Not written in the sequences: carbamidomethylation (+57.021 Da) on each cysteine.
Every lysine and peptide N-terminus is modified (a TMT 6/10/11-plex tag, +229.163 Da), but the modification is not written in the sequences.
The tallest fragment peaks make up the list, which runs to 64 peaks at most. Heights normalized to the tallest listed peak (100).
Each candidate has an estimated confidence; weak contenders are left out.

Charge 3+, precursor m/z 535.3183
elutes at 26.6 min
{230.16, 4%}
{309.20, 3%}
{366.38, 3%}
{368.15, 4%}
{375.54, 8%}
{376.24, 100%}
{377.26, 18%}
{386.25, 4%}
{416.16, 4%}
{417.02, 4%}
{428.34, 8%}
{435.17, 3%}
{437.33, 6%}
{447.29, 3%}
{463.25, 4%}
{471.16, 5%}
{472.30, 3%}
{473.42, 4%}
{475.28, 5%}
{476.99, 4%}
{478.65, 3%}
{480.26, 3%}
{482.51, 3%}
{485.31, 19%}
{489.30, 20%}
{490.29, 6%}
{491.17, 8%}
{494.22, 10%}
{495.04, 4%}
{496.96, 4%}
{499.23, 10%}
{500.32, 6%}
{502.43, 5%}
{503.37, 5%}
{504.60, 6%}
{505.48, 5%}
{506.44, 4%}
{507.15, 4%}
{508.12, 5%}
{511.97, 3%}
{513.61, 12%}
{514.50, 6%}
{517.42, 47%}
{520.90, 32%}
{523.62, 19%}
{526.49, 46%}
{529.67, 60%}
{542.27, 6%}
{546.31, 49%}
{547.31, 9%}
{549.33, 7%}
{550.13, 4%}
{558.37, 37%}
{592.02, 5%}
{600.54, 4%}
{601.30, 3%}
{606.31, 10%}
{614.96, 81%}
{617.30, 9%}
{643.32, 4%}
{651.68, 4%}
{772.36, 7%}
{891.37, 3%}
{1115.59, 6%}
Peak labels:
* 376.24 = y(1)
* 489.30 = y(2)
* 546.31 = y(3)
* 617.30 = y(4)
* 366.38 = y(5)(2+)
* 542.27 = b(3)
* 643.32 = b(4)
* 772.36 = b(5)
* 437.33 = b(6)(2+)
* 494.22 = b(7)(2+)
* 1115.59 = b(9)
* 558.37 = b(9)(2+)
* 614.96 = b(10)(2+)
* 485.31 = b(7)-18(2+)
* 520.90 = b(8)-18(2+)
* 606.31 = b(10)-18(2+) or b(10)-17(2+)
* 377.26 = y(1) isotope
* 490.29 = y(2) isotope
* 547.31 = y(3) isotope
Leading candidate: AQLTETNAGIK
Conf.: 99%
Not ruled out: none
Formula: C64[13C]8H124N16[15N]2O22; Calculated monoisotopic mass: 1602.9347 Da; Bond coverage: 8 of 10; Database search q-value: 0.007; Protein: Phospholipid-transporting ATPase IF (ATP11B, Q9Y2G3); Species: Homo sapiens; Order not shown by the fragments: A1-L3

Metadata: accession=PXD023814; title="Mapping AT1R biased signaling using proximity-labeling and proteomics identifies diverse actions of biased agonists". The sample was prepared from Homo sapiens. Recorded for this sample: material: cells (streptavidin-enriched proximity-labeled proteins); genotype: doxycycline-inducible AT1R-APEX overexpression; extract: biotin-streptavidin enrichment; method: TMT multiplexed labeling, Orbitrap. Proteins were digested with trypsin. Fragmentation by CID. Fragment tolerance: 0.5 m/z.